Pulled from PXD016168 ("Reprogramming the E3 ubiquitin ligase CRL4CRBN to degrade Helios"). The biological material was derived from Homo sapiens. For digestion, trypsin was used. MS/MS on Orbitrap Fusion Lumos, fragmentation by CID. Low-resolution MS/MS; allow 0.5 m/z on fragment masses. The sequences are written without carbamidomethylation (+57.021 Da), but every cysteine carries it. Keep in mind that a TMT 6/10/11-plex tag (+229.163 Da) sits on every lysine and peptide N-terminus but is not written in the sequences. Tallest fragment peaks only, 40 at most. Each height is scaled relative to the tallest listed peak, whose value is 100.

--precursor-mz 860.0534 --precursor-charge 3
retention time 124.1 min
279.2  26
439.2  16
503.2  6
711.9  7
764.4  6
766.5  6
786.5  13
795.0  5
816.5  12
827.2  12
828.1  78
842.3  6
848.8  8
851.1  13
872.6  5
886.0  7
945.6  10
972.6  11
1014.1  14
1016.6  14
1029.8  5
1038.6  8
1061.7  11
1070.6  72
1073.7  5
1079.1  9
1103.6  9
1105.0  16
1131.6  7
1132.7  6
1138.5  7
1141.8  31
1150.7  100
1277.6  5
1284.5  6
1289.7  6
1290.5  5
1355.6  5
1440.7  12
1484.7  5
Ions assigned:
y2 +PY: 279.2
y3 +C: 439.2
y9: 1138.5
b6: 816.5
b7 +E: 945.6
b8 +A: 1016.6
b9 +S: 1103.6
b11 +SS: 1277.6
b12 +Y: 1440.7
b13(2+) +S: 764.4
b15(2+) +NE: 886.0
b17(2+) +QQ: 1014.1
b18(2+) +L: 1070.6
b19(2+) +C: 1150.7
y10-NH3: 1284.5
b12-H2O(2+): 711.9
b18-H2O(2+): 1061.7
b19-H2O(2+): 1141.8
Possible sequences:
* SGLDDVEASSSYSNEQQLCPY | good, 90%
Modifications: only the fixed ones; Formula: C105[13C]4H165N26[15N]O43S; Precursor mass error: +0.2 ppm; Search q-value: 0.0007; Species: Homo sapiens; Precursor neutral mass: 2577.138 Da; Order taken from the database: S1-V6, N14-E15, P20-Y21